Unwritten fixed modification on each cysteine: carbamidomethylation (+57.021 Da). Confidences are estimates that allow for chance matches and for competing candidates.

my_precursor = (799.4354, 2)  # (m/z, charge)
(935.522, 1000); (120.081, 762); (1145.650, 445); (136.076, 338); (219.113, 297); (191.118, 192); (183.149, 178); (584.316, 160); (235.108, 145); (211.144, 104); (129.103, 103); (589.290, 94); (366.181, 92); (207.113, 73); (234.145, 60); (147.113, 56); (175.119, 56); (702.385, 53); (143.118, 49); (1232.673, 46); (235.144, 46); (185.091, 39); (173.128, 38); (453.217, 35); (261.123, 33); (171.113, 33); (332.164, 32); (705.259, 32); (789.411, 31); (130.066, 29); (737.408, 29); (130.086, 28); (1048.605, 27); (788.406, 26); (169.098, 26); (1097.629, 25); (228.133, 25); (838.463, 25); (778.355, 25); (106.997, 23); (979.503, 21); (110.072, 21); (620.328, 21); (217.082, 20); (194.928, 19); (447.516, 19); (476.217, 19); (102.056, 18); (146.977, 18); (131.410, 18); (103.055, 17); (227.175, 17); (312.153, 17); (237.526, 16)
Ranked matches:
#1 FAFSPLPTGGYLISK 99%
Chemical formula: C78H116N16O20
Theoretical neutral mass: 1596.8552 Da
Error: +0.7 ppm
Share of listed intensity explained: 79%
Protein: Translation-associated element 2 (Tb11.01.4630, Q382N0)
Residues: 250-264
Species: Trypanosoma brucei
Measured neutral mass: 1596.856 Da
Residues whose order the peaks leave open: F1-A2, G9-I13
Peaks accounted for:
- 147.113: y1
- 234.145: y2
- 737.408: y7
- 838.463: y8
- 935.522: y9
- 1048.605: y10
- 1145.650: y11
- 1232.673: y12
- 219.113: b2
- 366.181: b3
- 453.217: b4
- 129.103: y1-H2O
- 130.086: y1-NH3
- 191.118: a2
- 183.149: internal-PL-CO
- 185.091: internal-SP
- 207.113: internal-FS-CO
- 211.144: internal-PL
- 227.175: internal-LI
- 235.108: internal-FS
- 476.217: internal-PTGGY
- 120.081: immonium F
- 136.076: immonium Y

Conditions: Sample origin: Trypanosoma brucei. The digesting enzyme was trypsin. The spectra were recorded on Q Exactive. Note that fragments of known charge are reported as if singly charged.